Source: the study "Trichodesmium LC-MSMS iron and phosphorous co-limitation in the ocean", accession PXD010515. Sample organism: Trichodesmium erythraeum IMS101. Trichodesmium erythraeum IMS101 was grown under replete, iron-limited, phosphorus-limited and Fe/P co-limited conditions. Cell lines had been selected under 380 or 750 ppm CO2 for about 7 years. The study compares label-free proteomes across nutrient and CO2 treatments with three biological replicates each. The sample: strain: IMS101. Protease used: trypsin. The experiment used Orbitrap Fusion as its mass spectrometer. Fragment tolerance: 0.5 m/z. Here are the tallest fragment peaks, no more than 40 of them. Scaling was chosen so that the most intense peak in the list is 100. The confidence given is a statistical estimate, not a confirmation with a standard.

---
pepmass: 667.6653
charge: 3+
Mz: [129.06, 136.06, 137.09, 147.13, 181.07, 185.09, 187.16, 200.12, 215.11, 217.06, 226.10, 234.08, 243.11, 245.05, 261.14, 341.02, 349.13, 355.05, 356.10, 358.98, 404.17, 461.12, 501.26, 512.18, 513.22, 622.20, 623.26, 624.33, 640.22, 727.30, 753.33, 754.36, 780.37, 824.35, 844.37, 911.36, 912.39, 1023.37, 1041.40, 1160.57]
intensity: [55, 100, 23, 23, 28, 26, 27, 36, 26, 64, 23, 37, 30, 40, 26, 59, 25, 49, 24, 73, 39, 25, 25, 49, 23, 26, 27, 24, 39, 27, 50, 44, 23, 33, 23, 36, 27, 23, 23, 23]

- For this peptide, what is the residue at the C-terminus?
  Lysine, i.e. K.

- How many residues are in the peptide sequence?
  A total of 18 residues.

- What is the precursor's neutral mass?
  The expression (m/z − 1.00728) × 3 evaluates to 1999.974 Da.

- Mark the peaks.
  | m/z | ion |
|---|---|
| 147.13 | y1 +K |
| 234.08 | y2 +S |
| 349.13 | y3 +D |
| 512.18 | y4 +Y |
| 640.22 | y5 +Q |
| 753.33 | y6 +L |
| 824.35 | y7 +A |
| 911.36 | y8 +S |
| 215.11 | b2 +LT |
| 243.11 | b5²⁺ +AQA |
| 727.30 | b7 +LE |
| 129.06 | y1-H2O |
| 217.06 | y2-NH3 |
| 622.20 | y5-H2O |
| 623.26 | y5-NH3 |
| 1023.37 | y9-NH3 |
| 780.37 | b8-H2O |
| 187.16 | a2 |
| 136.06 | imm. Y |
| 513.22 | y4 M+1 |

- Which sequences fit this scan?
  LTAQALEAYESALQYDSK - 0.99